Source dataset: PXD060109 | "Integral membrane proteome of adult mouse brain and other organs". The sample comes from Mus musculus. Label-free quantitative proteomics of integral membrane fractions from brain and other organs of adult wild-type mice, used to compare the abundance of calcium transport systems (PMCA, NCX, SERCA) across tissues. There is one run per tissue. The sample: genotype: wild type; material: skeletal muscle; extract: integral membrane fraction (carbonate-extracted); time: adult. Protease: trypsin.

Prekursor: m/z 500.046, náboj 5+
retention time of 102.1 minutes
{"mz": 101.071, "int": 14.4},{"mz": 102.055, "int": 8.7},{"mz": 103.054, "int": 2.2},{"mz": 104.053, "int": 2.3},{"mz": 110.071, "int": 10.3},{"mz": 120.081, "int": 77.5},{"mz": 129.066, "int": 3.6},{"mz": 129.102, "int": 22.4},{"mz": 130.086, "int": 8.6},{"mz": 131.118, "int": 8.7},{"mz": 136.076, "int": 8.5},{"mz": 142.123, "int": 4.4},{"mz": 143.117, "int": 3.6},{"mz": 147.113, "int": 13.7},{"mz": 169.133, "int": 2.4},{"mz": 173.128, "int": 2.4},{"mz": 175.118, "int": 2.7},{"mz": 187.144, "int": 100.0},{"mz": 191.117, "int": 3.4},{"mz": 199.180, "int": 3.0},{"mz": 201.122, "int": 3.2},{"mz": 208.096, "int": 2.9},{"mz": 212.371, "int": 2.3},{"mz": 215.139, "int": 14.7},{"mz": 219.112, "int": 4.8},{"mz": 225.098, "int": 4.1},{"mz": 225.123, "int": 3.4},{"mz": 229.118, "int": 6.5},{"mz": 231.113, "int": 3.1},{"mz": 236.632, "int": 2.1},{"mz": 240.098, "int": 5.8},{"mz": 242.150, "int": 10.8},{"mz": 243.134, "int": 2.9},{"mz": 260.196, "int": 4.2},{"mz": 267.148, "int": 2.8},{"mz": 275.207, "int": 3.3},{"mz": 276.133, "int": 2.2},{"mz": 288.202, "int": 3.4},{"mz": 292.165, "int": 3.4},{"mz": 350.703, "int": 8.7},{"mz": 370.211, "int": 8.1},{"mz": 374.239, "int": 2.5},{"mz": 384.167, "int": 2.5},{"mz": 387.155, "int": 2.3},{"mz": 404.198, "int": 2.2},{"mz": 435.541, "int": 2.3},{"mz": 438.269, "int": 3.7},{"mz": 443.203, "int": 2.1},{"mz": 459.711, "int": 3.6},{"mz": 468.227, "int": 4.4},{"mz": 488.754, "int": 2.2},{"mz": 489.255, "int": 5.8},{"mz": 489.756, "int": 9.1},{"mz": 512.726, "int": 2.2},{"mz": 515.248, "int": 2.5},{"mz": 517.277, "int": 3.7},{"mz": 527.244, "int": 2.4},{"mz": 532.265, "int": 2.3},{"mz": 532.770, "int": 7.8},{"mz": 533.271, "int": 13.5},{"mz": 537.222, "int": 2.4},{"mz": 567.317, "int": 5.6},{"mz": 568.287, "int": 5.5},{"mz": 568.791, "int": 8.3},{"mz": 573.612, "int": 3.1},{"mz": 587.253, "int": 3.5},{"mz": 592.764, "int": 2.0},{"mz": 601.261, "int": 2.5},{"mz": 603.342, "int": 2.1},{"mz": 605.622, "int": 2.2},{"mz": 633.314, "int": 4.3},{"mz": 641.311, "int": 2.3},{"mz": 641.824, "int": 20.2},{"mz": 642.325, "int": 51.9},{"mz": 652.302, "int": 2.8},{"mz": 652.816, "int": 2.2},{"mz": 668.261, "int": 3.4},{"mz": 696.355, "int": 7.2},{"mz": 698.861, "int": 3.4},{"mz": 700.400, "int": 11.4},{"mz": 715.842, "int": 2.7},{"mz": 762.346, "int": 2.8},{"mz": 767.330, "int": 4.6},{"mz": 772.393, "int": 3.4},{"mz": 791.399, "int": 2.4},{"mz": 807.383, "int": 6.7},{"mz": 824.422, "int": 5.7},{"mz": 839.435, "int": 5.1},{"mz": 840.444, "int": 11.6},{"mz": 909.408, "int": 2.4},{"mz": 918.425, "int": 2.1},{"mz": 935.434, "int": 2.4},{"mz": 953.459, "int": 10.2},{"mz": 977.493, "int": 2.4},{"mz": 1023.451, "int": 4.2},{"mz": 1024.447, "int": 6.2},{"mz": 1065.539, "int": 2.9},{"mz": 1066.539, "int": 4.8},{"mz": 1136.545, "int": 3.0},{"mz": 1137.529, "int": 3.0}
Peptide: LQQFFN[+0.9840]HHMFVLEQEEYKK
Confidence in the match: 90%
Other possibilities: -
Modified residues: deamidation on N6
Elemental formula: C116H166N28O32S
Explained intensity: 37%
Bond coverage: 13 of 18
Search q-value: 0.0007
Observed mass: 2495.194 Da
Residues the ladder does not order: L1-Q2, F5-H8, F10-V11
Identified fragments:
* 101.071 = imm. Q
* 102.055 = imm. E
* 104.053 = imm. M
* 110.071 = imm. H
* 120.081 = imm. F
* 129.102 = y1-H2O
* 130.086 = y1-NH3
* 136.076 = imm. Y
* 147.113 = y1
* 225.123 = b2-NH3
* 242.150 = b2
* 275.207 = y2
* 370.211 = b3
* 404.198 = y6-NH3^2+
* 438.269 = y3
* 468.227 = y7-H2O^2+
* 515.248 = b12^3+
* 517.277 = b4
* 527.244 = b8^2+
* 537.222 = internal-FN[+0.9840]HH
* 567.317 = y4
* 592.764 = b9^2+
* 696.355 = y5
* 715.842 = b11^2+
* 762.346 = b6-NH3
* 772.393 = b12^2+
* 807.383 = y6-NH3
* 824.422 = y6
* 935.434 = y7-H2O
* 953.459 = y7
* 1066.539 = y8